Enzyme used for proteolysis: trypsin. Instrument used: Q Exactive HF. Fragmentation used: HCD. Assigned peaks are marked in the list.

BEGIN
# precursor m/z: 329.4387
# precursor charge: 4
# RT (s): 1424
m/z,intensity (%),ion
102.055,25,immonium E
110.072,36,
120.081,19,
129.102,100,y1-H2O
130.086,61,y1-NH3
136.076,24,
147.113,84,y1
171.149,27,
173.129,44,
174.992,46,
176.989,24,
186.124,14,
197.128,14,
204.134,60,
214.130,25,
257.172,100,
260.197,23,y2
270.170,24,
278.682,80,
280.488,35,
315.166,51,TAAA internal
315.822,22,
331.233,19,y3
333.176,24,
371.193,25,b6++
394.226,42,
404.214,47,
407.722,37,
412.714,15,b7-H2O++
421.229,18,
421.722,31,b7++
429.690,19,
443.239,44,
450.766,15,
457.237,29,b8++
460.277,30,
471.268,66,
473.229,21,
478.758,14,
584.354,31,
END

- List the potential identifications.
  AMRRPETAAALK - 99%

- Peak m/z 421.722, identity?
  That peak, m/z 421.722, is b7++: the first 7 residues (AMRRPET), charge 2+.

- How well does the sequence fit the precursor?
  From the calculated m/z, 329.4382, an error of +1.4 ppm follows.